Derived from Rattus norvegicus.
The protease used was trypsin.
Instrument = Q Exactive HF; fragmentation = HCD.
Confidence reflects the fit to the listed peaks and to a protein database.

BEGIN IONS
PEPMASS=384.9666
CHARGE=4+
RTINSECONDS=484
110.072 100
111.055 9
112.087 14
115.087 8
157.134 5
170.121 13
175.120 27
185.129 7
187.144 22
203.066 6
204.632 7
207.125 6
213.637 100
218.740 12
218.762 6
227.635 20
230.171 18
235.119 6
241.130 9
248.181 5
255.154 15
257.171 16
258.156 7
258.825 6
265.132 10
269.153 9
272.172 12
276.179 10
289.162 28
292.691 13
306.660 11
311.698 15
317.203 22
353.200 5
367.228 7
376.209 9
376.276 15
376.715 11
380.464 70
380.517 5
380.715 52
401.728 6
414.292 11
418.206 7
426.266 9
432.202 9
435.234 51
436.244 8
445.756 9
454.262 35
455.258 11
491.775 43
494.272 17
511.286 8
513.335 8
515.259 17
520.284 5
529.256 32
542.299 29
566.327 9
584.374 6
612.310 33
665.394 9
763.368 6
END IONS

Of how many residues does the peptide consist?
The peptide has 11 residues.

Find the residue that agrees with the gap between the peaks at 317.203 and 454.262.
They sit 137.059 apart, and that matches histidine (H) (residue mass 137.059).

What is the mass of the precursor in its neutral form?
1535.837 Da = 4 × (m/z − 1.00728).

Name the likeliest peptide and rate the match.
1. [TMT6plex]-SHTITRPPENR [0.99]

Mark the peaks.
immonium H (110.072), immonium R-NH3 (112.087), y1 (175.120), b2++ (227.635), intact tag (230.171), internal-TR (258.156), b3-H2O++ (269.153), y2 (289.162), y5++ (306.660), b1 (317.203), precursor-H2O++++ (380.464), precursor-NH3++++ (380.715), y3 (418.206), a2 (426.266), y7++ (435.234), b2 (454.262), y8++ (491.775), y4 (515.259), y9++ (542.299), y5 (612.310)
Likely also present: [TMT6plex]-HAQVHAGGPAPHPC[Carbamidomethyl]PR [z=5] - y2 (272.172), y3 (432.202), y4 (529.256), b3 (566.327), b4 (665.394), y6 (763.368)